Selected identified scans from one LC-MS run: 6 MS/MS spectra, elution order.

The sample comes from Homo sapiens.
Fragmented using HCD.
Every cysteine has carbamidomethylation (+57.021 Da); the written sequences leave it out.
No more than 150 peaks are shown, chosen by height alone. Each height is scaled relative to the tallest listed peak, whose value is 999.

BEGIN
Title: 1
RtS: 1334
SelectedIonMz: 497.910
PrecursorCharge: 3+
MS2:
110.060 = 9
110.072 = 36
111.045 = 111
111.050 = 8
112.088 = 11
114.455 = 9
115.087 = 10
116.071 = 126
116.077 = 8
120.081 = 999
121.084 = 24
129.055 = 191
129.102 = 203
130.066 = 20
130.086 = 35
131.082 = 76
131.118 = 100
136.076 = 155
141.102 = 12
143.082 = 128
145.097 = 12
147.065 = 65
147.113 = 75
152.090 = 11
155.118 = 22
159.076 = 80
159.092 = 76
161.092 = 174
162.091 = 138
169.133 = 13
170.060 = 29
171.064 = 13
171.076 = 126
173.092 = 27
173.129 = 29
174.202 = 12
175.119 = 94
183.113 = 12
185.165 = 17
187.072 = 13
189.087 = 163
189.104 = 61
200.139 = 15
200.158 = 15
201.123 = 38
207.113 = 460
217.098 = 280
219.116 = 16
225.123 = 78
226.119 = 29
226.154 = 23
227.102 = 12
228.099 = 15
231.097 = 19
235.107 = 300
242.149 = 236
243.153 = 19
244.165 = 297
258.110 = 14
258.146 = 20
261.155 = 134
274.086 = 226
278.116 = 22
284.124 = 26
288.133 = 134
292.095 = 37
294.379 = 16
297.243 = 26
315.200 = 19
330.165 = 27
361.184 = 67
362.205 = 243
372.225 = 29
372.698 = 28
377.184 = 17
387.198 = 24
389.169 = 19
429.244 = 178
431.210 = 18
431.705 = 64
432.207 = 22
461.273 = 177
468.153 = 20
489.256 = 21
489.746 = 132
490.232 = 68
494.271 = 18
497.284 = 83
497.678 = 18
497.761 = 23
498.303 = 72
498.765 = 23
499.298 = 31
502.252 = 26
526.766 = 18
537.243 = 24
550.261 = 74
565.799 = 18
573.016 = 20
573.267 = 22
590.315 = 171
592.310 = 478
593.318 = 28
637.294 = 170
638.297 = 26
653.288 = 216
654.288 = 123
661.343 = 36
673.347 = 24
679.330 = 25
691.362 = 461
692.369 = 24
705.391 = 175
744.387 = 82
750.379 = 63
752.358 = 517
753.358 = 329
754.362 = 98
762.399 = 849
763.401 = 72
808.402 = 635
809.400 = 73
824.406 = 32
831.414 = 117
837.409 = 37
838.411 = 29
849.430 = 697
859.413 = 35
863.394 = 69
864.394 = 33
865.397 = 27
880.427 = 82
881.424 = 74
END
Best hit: SHN[+0.9840]RFSATEVTNK, 98%
Bond coverage: 8 of 12
Protein: Cell cycle and apoptosis regulator protein 2 (CCAR2, Q8N163)
Peaks accounted for:
- 110.072: Imm-H
- 112.088: Imm-R-NH3
- 120.081: Imm-F
- 121.084: Imm-F iso1
- 129.102: y1-H2O
- 130.086: y1-NH3
- 131.082: y2++
- 147.113: y1
- 173.092: y3-NH3++
- 261.155: y2
- 330.165: TEV internal
- 362.205: y3
- 372.698: y7-H2O++
- 389.169: SATE internal
- 461.273: y4
- 489.746: y9-H2O++
- 590.315: y5
- 673.347: y6-H2O
- 691.362: y6
- 692.369: y6 iso1
- 744.387: y7-H2O
- 762.399: y7
- 763.401: y7 iso1
- 831.414: y8-H2O
- 849.430: y8

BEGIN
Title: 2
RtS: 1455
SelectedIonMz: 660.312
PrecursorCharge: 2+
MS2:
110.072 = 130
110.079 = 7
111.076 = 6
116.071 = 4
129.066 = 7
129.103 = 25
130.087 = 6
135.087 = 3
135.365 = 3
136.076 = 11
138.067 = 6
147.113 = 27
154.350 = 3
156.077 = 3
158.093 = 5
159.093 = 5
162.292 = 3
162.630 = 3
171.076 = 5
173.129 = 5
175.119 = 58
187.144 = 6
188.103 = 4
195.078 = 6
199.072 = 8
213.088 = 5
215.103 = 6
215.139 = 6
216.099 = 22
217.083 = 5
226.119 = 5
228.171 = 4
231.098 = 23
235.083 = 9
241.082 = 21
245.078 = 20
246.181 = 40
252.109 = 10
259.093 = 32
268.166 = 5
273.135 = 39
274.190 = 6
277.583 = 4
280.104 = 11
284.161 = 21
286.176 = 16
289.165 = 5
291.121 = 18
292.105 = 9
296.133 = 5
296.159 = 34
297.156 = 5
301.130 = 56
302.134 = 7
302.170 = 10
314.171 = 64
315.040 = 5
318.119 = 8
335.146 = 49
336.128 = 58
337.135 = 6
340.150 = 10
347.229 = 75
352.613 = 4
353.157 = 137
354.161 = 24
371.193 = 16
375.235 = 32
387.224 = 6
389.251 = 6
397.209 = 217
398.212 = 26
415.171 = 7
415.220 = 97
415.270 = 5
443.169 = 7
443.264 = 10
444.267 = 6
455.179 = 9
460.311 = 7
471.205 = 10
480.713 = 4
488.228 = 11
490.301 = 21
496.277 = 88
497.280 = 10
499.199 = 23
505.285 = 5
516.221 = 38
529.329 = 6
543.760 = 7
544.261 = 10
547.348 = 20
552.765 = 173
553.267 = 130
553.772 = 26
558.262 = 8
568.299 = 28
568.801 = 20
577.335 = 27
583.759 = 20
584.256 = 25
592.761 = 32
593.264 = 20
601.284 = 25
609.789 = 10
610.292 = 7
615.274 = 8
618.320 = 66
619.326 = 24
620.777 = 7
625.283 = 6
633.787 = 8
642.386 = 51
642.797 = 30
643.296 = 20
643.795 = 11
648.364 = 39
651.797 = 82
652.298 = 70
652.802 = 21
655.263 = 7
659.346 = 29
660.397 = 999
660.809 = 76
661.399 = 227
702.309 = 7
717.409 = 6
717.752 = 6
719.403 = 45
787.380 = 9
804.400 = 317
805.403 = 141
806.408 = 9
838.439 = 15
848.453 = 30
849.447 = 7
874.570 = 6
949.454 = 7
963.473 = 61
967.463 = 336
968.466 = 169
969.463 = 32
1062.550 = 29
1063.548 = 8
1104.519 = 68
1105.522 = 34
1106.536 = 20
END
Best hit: TNHYWNETVR, 99%
Bond coverage: 8 of 9
Protein: F-box only protein 4 (FBXO4, Q9UKT5)
Peaks accounted for:
- 110.072: Imm-H
- 111.076: Imm-H iso1
- 136.076: Imm-Y
- 158.093: y1-NH3
- 159.093: Imm-W
- 175.119: y1
- 188.103: a2
- 199.072: b2-NH3
- 213.088: ET-H2O internal
- 216.099: b2
- 231.098: ET internal
- 252.109: NH internal
- 273.135: HY-CO internal
- 274.190: y2
- 301.130: HY internal
- 302.134: HY internal iso1
- 335.146: b3-H2O
- 336.128: b3-NH3
- 337.135: b3-NH3 iso1
- 353.157: b3
- 354.161: b3 iso1
- 375.235: y3
- 415.171: NHY internal
- 488.228: a4
- 499.199: b4-NH3
- 516.221: b4
- 543.760: y8-H2O++
- 552.765: y8++
- 553.267: y8++ iso1
- 553.772: y8++ iso2
- 609.789: y9++
- 610.292: y9++ iso1
- 618.320: y5
- 619.326: y5 iso1
- 651.797: prec-NH3++
- 652.298: prec-NH3++ iso1
- 652.802: prec-NH3++ iso2
- 787.380: y6-NH3
- 804.400: y6
- 805.403: y6 iso1
- 806.408: y6 iso2
- 949.454: y7-H2O
- 967.463: y7
- 968.466: y7 iso1
- 969.463: y7 iso2
- 1104.519: y8
- 1105.522: y8 iso1
Probably mixed in: EEVDEAASTLTR, 2+, precursor 660.82. Ions: b2 259.093, y3 389.251, y4 490.301, y5 577.335, y6 648.364, y7 719.403, y8 848.453, y9 963.473, y10 1062.550

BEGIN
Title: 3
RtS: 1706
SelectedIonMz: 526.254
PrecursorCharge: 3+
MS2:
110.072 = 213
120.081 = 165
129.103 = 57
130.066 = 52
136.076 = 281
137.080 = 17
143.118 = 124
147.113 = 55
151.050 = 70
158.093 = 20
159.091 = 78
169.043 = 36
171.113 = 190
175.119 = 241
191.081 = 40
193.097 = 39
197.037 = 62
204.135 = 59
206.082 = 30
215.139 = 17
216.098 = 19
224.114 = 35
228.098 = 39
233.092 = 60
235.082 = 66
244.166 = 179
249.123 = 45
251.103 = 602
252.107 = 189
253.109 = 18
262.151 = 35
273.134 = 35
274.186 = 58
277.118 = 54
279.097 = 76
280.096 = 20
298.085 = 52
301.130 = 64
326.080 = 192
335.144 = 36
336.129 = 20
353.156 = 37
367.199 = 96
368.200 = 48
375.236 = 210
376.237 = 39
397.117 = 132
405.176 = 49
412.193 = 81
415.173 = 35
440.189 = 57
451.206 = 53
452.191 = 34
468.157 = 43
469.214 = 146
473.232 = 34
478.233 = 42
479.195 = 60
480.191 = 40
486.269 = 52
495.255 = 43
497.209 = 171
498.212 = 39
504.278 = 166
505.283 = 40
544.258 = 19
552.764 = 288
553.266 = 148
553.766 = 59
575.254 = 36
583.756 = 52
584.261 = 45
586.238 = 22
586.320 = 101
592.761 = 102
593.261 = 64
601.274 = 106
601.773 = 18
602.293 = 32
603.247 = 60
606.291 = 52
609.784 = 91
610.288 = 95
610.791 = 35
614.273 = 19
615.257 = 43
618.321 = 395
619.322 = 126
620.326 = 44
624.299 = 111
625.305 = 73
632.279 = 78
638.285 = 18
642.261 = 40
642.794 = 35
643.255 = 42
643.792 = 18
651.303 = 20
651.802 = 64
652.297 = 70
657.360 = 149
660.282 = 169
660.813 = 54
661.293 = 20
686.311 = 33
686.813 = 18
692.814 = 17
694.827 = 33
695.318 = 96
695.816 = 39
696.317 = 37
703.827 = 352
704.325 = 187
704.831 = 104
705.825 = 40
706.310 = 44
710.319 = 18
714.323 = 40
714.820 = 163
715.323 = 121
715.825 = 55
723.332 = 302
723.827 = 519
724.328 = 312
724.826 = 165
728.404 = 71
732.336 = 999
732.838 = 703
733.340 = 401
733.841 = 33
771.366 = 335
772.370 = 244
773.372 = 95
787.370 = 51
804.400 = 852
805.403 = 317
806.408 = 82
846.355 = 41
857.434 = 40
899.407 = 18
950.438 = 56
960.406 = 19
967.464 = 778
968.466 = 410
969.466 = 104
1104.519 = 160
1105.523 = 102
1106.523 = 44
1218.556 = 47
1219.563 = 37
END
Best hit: LGSTNHYWNETVR, 99%
Bond coverage: 11 of 12
Protein: F-box only protein 4 (FBXO4, Q9UKT5)
Peaks accounted for:
- 110.072: Imm-H
- 136.076: Imm-Y
- 137.080: Imm-Y iso1
- 143.118: a2
- 158.093: y1-NH3
- 159.091: Imm-W
- 171.113: b2
- 175.119: y1
- 216.098: TN internal
- 224.114: NH-CO internal
- 252.107: NH internal
- 253.109: NH internal iso1
- 273.134: HY-CO internal
- 274.186: y2
- 301.130: HY internal
- 335.144: TNH-H2O internal
- 353.156: TNH internal
- 375.236: y3
- 376.237: y3 iso1
- 415.173: NHY internal
- 440.189: STNH internal
- 473.232: b5
- 486.269: y4-H2O
- 504.278: y4
- 505.283: y4 iso1
- 544.258: y8-NH3++
- 552.764: y8++
- 553.266: y8++ iso1
- 553.766: y8++ iso2
- 592.761: b10-H2O++
- 593.261: b10-H2O++ iso1
- 601.274: y9-NH3++
- 601.773: y9-NH3++ iso1
- 609.784: y9++
- 610.288: b6
- 618.321: y5
- 619.322: y5 iso1
- 620.326: y5 iso2
- 651.303: y10-H2O++
- 651.802: y10-NH3++
- 652.297: y10-NH3++ iso1
- 692.814: b12-H2O++
- 694.827: y11-H2O++
- 695.318: y11-NH3++
- 695.816: y11-NH3++ iso1
- 696.317: y11-NH3++ iso2
- 703.827: y11++
- 704.325: y11++ iso1
- 704.831: y11++ iso2
- 723.332: y12-H2O++
- 723.827: y12-NH3++
- 724.328: y12-NH3++ iso1
- 724.826: y12-NH3++ iso2
- 732.336: y12++
- 732.838: y12++ iso1
- 733.340: y12++ iso2
- 733.841: y12++ iso3
- 787.370: y6-NH3
- 804.400: y6
- 805.403: y6 iso1
- 806.408: y6 iso2
- 950.438: y7-NH3
- 967.464: y7
- 968.466: y7 iso1
- 969.466: y7 iso2
- 1104.519: y8
- 1105.523: y8 iso1
- 1106.523: y8 iso2
- 1218.556: y9
- 1219.563: y9 iso1

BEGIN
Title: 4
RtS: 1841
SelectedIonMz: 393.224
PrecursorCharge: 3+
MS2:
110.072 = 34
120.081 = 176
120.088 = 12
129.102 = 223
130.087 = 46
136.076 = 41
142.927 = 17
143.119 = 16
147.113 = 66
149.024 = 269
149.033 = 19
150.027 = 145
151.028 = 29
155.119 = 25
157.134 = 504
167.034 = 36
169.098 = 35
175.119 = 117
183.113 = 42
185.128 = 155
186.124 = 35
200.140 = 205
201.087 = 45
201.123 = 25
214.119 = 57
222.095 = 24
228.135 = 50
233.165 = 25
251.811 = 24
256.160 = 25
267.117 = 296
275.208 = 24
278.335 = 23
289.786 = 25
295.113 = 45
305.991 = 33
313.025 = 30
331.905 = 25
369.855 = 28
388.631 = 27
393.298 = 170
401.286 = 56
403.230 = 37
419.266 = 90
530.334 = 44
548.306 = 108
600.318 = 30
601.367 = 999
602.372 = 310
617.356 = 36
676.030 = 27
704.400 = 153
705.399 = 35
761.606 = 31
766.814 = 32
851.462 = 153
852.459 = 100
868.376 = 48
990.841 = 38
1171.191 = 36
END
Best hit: VNIFGVESGKK, 90%
Bond coverage: 7 of 10
Peaks accounted for:
- 120.081: Imm-F
- 129.102: y1-H2O
- 130.087: y1-NH3
- 147.113: y1
- 186.124: a2
- 214.119: b2
- 275.208: y2
- 419.266: y4
- 548.306: y5
- 704.400: y7
- 705.399: y7 iso1
- 851.462: y8
- 852.459: y8 iso1

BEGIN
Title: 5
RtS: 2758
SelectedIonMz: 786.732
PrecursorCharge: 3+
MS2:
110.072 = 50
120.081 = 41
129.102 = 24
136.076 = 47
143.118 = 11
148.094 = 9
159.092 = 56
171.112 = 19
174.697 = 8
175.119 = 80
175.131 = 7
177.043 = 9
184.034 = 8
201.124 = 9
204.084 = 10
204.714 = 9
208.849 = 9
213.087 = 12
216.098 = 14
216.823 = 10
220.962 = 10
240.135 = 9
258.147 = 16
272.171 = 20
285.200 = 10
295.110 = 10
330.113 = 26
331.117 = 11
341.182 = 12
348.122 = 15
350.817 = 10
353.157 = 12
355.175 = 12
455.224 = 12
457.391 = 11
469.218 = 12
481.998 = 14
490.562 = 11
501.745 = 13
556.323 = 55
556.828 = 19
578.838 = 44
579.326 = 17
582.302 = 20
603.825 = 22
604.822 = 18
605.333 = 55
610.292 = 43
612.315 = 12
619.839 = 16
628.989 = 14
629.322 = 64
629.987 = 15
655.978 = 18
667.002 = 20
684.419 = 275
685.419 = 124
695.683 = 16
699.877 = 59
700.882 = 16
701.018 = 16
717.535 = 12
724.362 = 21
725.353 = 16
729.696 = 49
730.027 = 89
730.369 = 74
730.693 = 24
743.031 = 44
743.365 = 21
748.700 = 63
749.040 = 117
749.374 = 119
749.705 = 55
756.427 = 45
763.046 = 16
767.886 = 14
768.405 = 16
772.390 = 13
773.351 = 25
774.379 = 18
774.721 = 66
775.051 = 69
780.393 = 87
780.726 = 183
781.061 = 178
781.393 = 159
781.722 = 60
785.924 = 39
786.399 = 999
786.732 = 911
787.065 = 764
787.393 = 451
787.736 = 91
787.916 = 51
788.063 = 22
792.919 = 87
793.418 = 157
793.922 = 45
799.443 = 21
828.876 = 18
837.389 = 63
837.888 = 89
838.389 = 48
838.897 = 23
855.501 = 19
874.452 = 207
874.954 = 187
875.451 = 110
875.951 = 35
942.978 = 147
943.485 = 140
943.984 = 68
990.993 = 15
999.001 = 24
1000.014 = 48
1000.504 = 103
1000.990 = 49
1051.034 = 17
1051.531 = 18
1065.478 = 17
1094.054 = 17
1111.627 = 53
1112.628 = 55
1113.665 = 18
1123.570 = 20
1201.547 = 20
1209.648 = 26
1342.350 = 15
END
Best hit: LGSTNHYWNETVRDPILWR selected as M+1, 90%
Bond coverage: 12 of 18
Protein: F-box only protein 4 (FBXO4, Q9UKT5)
Peaks accounted for:
- 110.072: Imm-H
- 136.076: Imm-Y
- 143.118: a2
- 159.092: Imm-W
- 171.112: b2
- 175.119: y1
- 201.124: TV internal
- 213.087: DP internal
- 216.098: TN internal
- 240.135: b3-H2O
- 258.147: b3
- 341.182: b4-H2O
- 353.157: TNH internal
- 455.224: b5-H2O
- 582.302: a6
- 610.292: b6
- 684.419: y5
- 685.419: y5 iso1
- 699.877: y11++
- 729.696: y17+++
- 730.027: y17+++ iso1
- 730.369: y17+++ iso2
- 748.700: y18+++
- 749.040: y18+++ iso1
- 749.374: y18+++ iso2
- 749.705: y18+++ iso3
- 773.351: b7
- 780.393: prec-H2O+++
- 780.726: prec-NH3+++
- 781.061: prec-NH3+++ iso1
- 781.393: prec-NH3+++ iso2
- 781.722: prec-NH3+++ iso3
- 786.399: prec+++
- 786.732: prec+++ iso1
- 787.065: prec+++ iso2
- 787.393: prec+++ iso3
- 792.919: y12++
- 793.418: y12++ iso1
- 793.922: y12++ iso2
- 799.443: y6
- 828.876: b14-NH3++
- 837.389: b14++
- 837.888: b14++ iso1
- 838.389: b14++ iso2
- 838.897: b14++ iso3
- 874.452: y13++
- 874.954: y13++ iso1
- 875.451: y13++ iso2
- 875.951: y13++ iso3
- 942.978: y14++
- 943.485: y14++ iso1
- 943.984: y14++ iso2
- 990.993: y15-H2O++
- 999.001: b17++
- 1000.014: y15++
- 1094.054: y17++

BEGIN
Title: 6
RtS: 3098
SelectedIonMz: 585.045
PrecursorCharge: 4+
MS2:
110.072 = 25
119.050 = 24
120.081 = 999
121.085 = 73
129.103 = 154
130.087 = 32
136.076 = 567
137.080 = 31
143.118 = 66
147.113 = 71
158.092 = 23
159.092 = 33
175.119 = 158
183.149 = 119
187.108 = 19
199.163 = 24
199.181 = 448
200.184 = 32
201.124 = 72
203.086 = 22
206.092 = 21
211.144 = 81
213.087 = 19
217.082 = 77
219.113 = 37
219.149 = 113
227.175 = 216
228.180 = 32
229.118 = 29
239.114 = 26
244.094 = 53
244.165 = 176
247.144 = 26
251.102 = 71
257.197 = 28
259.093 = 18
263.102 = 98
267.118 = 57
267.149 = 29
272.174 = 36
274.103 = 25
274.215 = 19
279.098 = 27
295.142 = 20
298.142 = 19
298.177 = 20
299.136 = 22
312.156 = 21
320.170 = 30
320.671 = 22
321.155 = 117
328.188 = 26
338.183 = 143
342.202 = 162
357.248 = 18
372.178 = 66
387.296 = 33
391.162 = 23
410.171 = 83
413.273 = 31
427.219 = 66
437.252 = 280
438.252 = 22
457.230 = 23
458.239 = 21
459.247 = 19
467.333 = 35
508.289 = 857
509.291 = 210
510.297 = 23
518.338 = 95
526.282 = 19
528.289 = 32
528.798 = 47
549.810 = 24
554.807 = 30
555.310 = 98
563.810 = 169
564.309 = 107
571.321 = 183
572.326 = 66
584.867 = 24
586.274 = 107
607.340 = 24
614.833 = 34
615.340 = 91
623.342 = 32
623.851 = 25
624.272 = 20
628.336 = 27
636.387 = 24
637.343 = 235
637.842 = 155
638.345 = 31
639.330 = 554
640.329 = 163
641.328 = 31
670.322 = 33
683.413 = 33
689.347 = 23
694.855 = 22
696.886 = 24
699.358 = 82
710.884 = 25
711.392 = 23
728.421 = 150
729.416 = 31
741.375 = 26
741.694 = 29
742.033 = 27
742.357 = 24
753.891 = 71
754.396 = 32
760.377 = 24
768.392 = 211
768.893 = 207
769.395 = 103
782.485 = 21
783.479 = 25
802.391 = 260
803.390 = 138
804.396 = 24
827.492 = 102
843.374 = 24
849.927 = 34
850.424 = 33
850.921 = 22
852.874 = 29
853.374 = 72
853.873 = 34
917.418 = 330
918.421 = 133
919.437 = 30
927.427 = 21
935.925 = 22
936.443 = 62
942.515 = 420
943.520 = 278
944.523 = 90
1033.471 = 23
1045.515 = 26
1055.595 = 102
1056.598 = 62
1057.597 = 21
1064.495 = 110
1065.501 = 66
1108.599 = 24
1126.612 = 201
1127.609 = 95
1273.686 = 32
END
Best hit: KKPISEVTDGAFFDYMAVYR, 99%
Bond coverage: 15 of 19
Protein: F-box only protein 4 (FBXO4, Q9UKT5)
Peaks accounted for:
- 120.081: Imm-F
- 121.085: Imm-F iso1
- 129.103: b2++
- 136.076: Imm-Y
- 137.080: Imm-Y iso1
- 158.092: y1-NH3
- 175.119: y1
- 183.149: PI-CO internal
- 201.124: IS internal
- 203.086: MA internal
- 211.144: PI internal
- 217.082: SE internal
- 219.113: AF internal
- 229.118: EV internal
- 244.094: DGA internal
- 251.102: DY-CO internal
- 257.197: b2
- 263.102: FD internal
- 267.149: FF-CO internal
- 274.103: TDG internal
- 279.098: DY internal
- 295.142: FF internal
- 298.177: PIS internal
- 320.170: y5++
- 320.671: y5++ iso1
- 321.155: y2-NH3
- 338.183: y2
- 391.162: DGAF internal
- 410.171: FFD internal
- 427.219: PISE internal
- 437.252: y3
- 438.252: y3 iso1
- 467.333: b4
- 508.289: y4
- 509.291: y4 iso1
- 510.297: y4 iso2
- 528.289: b10++
- 554.807: b11-H2O++
- 563.810: b11++
- 564.309: b11++ iso1
- 628.336: b12-H2O++
- 637.343: b12++
- 637.842: b12++ iso1
- 638.345: b12++ iso2
- 639.330: y5
- 640.329: y5 iso1
- 641.328: y5 iso2
- 670.322: y11++
- 683.413: b6
- 710.884: b13++
- 711.392: b13++ iso1
- 768.392: b14++
- 768.893: b14++ iso1
- 769.395: b14++ iso2
- 782.485: b7
- 802.391: y6
- 803.390: y6 iso1
- 804.396: y6 iso2
- 849.927: b15++
- 850.424: b15++ iso1
- 850.921: b15++ iso2
- 917.418: y7
- 918.421: y7 iso1
- 935.925: y16++
- 1064.495: y8
- 1065.501: y8 iso1
- 1108.599: b11-H2O
- 1126.612: b11
- 1127.609: b11 iso1
- 1273.686: b12